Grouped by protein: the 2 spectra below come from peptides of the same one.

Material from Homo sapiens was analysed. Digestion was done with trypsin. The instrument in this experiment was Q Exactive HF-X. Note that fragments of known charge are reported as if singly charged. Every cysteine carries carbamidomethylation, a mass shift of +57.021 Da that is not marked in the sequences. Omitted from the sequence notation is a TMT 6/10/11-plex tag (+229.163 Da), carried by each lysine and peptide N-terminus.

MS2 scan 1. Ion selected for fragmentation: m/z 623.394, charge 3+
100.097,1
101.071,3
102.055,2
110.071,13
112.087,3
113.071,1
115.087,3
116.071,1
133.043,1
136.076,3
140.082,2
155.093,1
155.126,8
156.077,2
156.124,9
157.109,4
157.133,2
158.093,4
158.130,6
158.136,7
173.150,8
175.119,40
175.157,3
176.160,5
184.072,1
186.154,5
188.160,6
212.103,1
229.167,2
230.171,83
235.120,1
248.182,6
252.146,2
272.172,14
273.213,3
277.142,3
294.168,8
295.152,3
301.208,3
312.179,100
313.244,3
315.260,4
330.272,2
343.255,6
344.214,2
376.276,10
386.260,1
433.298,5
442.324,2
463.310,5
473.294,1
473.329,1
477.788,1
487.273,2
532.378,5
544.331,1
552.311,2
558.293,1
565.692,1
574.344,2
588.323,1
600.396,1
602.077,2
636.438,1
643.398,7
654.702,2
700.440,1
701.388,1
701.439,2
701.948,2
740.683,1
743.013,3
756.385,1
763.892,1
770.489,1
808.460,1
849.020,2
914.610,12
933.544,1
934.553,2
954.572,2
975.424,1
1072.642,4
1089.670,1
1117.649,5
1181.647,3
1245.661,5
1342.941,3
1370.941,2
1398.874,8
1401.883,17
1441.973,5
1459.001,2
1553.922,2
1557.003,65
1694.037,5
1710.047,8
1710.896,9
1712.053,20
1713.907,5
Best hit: LVKDKVADHR
How sure: 0.99
Annotation: 312.179 (y(2)), 230.171 (tag ion), 1557.003 (b(8)), 175.119 (y(1)), 110.071 (imm H), 914.610 (b(4)), 294.168 (y(2)-H2O), 643.398 (int. DKVA), 343.255 (b(1)), 1441.973 (b(7)), 158.093 (y(1)-NH3), 315.260 (a(1)), 157.109 (y(1)-H2O), 112.087 (imm R-NH3), 1342.941 (a(6)), 295.152 (y(2)-NH3), 442.324 (b(2)), 1370.941 (b(6)), 954.572 (y(6)), 636.438 (b(5)^2), 473.294 (int. KD), 477.788 (y(6)^2), 770.489 (b(8)-NH3^2)

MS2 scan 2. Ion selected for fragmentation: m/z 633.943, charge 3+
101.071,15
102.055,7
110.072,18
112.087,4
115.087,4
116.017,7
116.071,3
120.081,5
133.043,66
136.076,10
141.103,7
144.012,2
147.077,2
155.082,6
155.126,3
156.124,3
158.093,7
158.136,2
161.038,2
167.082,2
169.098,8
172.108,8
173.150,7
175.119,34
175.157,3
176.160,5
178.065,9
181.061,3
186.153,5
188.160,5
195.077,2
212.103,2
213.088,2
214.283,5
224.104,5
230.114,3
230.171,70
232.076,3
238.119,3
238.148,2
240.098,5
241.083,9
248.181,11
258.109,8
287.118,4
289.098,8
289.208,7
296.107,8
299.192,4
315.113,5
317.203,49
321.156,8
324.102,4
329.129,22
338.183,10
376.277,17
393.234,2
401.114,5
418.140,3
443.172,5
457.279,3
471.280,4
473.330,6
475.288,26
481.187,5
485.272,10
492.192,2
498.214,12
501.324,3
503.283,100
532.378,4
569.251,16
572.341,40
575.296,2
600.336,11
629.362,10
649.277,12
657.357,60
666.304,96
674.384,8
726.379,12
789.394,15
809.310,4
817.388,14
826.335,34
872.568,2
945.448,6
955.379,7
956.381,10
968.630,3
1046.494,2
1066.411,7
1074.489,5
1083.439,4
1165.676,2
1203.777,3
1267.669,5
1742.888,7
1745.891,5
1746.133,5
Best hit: SWPGCQECPACYR
How sure: 0.99
Annotation: 503.283 (b(2)), 666.304 (y(5)), 230.171 (tag ion), 133.043 (imm C(cam)), 657.357 (b(4)), 317.203 (b(1)), 572.341 (a(3)), 826.335 (y(6)), 175.119 (y(1)), 475.288 (a(2)), 329.129 (int. CPA), 569.251 (y(4)), 789.394 (a(5)), 101.071 (imm Q), 817.388 (b(5)), 498.214 (y(3)), 649.277 (y(5)-NH3), 600.336 (b(3)), 136.076 (imm Y), 338.183 (y(2)), 485.272 (b(2)-H2O), 629.362 (a(4)), 296.107 (int. CY-CO), 289.098 (int. CQ), 258.109 (int. QE), 169.098 (int. PA), 321.156 (y(2)-NH3), 289.208 (a(1)), 158.093 (y(1)-NH3), 102.055 (imm E), 141.103 (int. PA-CO), 1066.411 (y(8)-NH3), 955.379 (y(7)), 155.082 (int. PG), 945.448 (b(6)), 315.113 (int. PGC), 481.187 (y(3)-NH3), 1074.489 (b(7)), 240.098 (int. QE-H2O), 443.172 (int. PGCQ), 809.310 (y(6)-NH3), 1083.439 (y(8)), 324.102 (int. CY), 112.087 (imm R-NH3), 418.140 (int. CQE), 230.114 (int. QE-CO), 232.076 (int. AC), 1046.494 (a(7)), 492.192 (int. PACY)

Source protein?
Laminin subunit gamma-1 (LAMC1, P11047).